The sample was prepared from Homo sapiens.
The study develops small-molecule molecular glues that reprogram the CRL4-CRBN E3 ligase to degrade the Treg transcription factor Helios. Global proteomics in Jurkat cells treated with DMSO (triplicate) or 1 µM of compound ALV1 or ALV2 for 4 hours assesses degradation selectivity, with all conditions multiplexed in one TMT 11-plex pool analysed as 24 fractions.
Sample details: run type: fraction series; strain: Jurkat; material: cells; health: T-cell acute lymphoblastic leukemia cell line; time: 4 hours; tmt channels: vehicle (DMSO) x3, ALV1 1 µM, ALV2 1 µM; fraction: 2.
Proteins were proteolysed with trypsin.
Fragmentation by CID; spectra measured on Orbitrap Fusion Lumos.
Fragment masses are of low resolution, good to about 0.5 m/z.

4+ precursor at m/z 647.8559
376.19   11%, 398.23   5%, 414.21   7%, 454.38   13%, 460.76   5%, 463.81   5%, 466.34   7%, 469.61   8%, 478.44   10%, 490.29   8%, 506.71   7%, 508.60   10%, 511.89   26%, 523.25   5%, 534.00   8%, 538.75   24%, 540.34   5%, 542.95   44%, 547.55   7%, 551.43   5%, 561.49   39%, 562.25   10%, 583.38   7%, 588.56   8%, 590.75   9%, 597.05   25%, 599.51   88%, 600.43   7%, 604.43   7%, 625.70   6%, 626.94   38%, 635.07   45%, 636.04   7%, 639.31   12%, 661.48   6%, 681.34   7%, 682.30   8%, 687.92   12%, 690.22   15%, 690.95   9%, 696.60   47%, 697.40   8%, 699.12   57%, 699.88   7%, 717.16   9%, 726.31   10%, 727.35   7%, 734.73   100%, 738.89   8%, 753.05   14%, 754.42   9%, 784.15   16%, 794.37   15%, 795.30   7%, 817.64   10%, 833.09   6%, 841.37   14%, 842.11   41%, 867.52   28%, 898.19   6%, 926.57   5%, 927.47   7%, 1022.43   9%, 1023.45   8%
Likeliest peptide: NHTSALGLLDVAQALEQNHSLK(+229.16) (99%)
Modifications: a TMT 6/10/11-plex tag on K22
Chemical formula: C109[13C]4H187N32[15N]O36
Theoretical neutral mass: 2587.3921 Da
Precursor mass error: +0.9 ppm
Backbone bonds with an ion: 11 of 21
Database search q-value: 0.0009
Protein's organism: Homo sapiens
Order not shown by the fragments: N1-G7, Q17-L21
Ion assignments: y1 376.19, b9 2+ 454.38, y6 2+ 478.44, b10 2+ 511.89, y7 2+ 542.95, b11 2+ or y13 3+ 561.49, b12 2+ 597.05, y9 2+ 635.07, b7 681.34, b14 2+ 696.60, y10 2+ 699.12, y11 2+ 734.73, b15 2+ 753.05, y12 2+ 784.15, b8 794.37, b8 isotope 795.30, b16 2+ 817.64, y13 2+ 841.37, y14 2+ 898.19, b10 1022.43